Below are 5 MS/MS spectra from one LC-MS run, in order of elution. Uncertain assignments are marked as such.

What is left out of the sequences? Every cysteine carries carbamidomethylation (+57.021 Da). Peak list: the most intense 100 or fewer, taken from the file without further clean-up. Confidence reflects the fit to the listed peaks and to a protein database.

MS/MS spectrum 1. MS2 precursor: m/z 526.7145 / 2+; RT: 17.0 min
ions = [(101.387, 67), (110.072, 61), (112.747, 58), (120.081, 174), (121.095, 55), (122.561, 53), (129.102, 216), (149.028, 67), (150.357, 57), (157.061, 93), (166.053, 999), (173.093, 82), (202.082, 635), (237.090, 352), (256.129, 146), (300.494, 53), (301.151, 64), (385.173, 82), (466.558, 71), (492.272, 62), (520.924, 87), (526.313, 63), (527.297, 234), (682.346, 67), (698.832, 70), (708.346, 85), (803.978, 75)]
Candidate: SNVEEADAAM[Oxidation] (0.80)
Peak assignments:
166.053 y1
173.093 y2-CH4SO
202.082 b2
237.090 y2
301.151 b3

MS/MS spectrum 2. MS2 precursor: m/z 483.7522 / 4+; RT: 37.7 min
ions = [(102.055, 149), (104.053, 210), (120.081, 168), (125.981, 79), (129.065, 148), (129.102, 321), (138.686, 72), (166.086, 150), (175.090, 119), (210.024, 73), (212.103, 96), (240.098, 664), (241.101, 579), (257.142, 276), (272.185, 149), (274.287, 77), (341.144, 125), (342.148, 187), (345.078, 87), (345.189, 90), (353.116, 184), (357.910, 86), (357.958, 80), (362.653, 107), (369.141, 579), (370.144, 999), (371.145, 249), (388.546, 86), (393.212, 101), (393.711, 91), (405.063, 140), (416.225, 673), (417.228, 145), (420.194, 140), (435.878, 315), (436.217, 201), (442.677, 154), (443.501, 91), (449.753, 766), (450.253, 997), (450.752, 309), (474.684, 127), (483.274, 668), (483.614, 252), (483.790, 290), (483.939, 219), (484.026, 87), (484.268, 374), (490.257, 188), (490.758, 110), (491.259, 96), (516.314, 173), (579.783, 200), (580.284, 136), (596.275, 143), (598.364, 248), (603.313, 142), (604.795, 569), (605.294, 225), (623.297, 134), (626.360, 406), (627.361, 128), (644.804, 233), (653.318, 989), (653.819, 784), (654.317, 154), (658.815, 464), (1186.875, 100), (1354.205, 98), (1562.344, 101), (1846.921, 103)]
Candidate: TRSAPLPNDSQARSGARF at M+1 (0.90)
Peak assignments:
120.081 immonium F
166.086 y1
257.142 b5²⁺
345.189 b3
416.225 b4
417.228 b4 isotope
435.878 y12³⁺
436.217 y12³⁺ isotope
490.257 y9²⁺
490.758 y9²⁺ isotope
491.259 y9²⁺ 2nd isotope
596.275 y11-NH3²⁺
598.364 a6
604.795 y11²⁺
605.294 y11²⁺ isotope
626.360 b6
627.361 b6 isotope
644.804 y12-NH3²⁺
653.318 y12²⁺
653.819 y12²⁺ isotope
654.317 y12²⁺ 2nd isotope

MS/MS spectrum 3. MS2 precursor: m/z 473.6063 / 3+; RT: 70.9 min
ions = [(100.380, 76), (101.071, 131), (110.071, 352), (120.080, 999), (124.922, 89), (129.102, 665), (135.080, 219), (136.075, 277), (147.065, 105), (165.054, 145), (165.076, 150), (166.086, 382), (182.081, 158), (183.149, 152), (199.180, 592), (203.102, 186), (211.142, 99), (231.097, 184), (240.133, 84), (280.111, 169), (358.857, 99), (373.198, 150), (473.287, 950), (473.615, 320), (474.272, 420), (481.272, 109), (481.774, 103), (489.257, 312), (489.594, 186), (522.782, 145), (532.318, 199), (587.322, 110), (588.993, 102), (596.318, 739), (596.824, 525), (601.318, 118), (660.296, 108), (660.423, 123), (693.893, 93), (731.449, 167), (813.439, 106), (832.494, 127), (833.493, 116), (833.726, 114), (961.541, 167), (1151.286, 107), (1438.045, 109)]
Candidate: IITEETAKIRPF at M+1 (0.99)
Peak assignments:
120.080 immonium F
166.086 y1
199.180 a2
203.102 internal TE-CO
231.097 internal TE
481.272 y8²⁺
481.774 y8²⁺ isotope
532.318 y4
587.322 y10-H2O²⁺
596.318 y10²⁺
596.824 y10²⁺ isotope
660.423 y5
731.449 y6
832.494 y7
833.493 y7 isotope
961.541 y8

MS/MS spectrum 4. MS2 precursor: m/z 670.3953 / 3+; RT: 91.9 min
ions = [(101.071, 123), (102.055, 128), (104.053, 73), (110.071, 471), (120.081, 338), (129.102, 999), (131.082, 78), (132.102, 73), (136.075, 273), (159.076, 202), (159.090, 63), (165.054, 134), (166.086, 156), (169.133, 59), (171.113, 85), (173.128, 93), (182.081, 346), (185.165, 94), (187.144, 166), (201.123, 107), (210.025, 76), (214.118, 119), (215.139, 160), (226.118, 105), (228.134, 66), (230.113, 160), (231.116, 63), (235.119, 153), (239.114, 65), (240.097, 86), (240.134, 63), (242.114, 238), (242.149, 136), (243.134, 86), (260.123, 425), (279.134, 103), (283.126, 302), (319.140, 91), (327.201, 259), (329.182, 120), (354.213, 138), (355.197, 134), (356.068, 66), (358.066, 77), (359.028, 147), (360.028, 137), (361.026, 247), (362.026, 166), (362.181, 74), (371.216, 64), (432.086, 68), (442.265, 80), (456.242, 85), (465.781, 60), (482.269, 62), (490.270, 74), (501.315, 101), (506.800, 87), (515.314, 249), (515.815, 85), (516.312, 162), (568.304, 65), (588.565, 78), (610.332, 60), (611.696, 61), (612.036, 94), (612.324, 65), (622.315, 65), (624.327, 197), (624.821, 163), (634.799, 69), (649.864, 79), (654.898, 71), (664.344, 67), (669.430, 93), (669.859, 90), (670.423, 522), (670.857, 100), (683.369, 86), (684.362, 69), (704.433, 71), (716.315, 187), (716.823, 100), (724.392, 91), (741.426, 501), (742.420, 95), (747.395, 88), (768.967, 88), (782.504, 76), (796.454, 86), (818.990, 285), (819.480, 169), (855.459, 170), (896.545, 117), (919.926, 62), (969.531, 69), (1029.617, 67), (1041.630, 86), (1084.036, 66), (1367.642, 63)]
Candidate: TGTITQVIKVLNPQKQQL (0.99)
Peak assignments:
101.071 immonium Q
131.082 a2
132.102 y1
159.076 b2
242.114 b3-H2O
242.149 y2-H2O
243.134 y2-NH3
260.123 b3
327.201 internal VLN
329.182 internal TQV
354.213 internal PQK
355.197 b4-H2O
371.216 y6²⁺
442.265 internal ITQV
456.242 b5-H2O
482.269 internal PQKQ
610.332 internal PQKQQ
654.898 y11²⁺
683.369 b7-H2O
684.362 b7-NH3
704.433 y12²⁺
724.392 y6-NH3
741.426 y6
796.454 b8-H2O
818.990 y14²⁺
855.459 y7
1041.630 b10

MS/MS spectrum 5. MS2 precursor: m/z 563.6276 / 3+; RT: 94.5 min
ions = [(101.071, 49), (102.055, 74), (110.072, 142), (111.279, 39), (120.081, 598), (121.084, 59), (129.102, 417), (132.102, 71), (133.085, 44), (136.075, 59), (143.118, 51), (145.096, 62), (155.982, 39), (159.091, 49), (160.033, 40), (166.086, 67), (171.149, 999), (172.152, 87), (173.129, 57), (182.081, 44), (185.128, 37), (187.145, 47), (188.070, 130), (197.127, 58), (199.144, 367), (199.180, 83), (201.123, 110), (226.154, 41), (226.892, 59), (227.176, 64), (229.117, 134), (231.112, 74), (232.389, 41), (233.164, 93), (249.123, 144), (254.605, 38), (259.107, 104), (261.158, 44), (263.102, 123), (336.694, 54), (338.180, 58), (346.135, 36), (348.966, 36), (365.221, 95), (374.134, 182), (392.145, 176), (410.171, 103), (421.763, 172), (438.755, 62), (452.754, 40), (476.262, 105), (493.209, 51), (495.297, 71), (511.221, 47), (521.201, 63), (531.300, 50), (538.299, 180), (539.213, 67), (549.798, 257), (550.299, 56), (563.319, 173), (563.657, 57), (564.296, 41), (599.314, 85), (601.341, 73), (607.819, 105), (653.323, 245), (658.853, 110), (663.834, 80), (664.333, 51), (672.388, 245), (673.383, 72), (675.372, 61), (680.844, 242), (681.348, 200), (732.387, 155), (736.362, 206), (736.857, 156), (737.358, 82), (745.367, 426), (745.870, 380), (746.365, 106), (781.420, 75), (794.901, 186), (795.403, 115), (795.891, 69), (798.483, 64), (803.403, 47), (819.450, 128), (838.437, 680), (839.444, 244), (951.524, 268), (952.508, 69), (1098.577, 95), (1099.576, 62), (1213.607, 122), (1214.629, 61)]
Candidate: VVEFDFLGKDSIRY at M+1 (0.99)
Peak assignments:
102.055 immonium E
120.081 immonium F
121.084 immonium F isotope
136.075 immonium Y
171.149 a2
172.152 a2 isotope
173.129 internal SI-CO
182.081 y1
199.144 b2
201.123 internal SI
229.117 internal VE
233.164 internal FL-CO
261.158 internal FL
263.102 internal FD
338.180 y2
374.134 internal EFD-H2O
392.145 internal EFD
410.171 internal FDF
476.262 y8²⁺
538.299 y4
539.213 internal EFDF
549.798 y9²⁺
550.299 y9²⁺ isotope
653.323 y5
680.844 y11²⁺
681.348 y11²⁺ isotope
736.362 y12-H2O²⁺
736.857 y12-H2O²⁺ isotope
737.358 y12-H2O²⁺ 2nd isotope
745.367 y12²⁺
745.870 y12²⁺ isotope
781.420 y6
794.901 y13²⁺
795.403 y13²⁺ isotope
838.437 y7
839.444 y7 isotope
951.524 y8
1098.577 y9
1099.576 y9 isotope
1213.607 y10

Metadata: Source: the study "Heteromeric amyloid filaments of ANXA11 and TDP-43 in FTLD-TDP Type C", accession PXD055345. Organism of origin: Homo sapiens. Conditions of this sample: material: prefrontal cortex, sarkosyl-insoluble filament extract; clinical group: FTLD-TDP type C; extract: sarkosyl-insoluble, chymotrypsin digest; fraction: 5. Digestion was done with chymotrypsin. Peptides were fragmented with HCD and the spectra were recorded on Q Exactive Plus.